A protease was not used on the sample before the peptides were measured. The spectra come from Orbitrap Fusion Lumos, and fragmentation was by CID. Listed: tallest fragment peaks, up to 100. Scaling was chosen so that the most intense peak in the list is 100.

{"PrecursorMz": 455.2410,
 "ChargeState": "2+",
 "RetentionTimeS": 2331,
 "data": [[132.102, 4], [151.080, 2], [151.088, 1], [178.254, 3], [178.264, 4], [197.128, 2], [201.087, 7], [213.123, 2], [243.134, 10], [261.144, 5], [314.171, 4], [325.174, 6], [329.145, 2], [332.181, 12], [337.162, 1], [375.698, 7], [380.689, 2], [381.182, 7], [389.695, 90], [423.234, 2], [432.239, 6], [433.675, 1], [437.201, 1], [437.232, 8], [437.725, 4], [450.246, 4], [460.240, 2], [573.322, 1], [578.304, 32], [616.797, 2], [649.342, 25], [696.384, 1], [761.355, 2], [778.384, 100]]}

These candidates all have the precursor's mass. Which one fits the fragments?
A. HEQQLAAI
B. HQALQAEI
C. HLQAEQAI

Answer: B, HQALQAEI.

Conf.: 0.99
Marked peaks: [(778.384, "b7"), (389.695, "b7++"), (578.304, "b5"), (649.342, "b6"), (332.181, "y3"), (243.134, "y2-H2O"), (201.087, "internal AE"), (381.182, "b7-NH3++"), (432.239, "b4-H2O"), (325.174, "b6++"), (261.144, "y2"), (132.102, "y1"), (314.171, "y3-H2O"), (450.246, "b4"), (380.689, "b7-H2O++"), (460.240, "y4"), (329.145, "internal QAE"), (761.355, "b7-NH3"), (337.162, "b3"), (573.322, "y5")]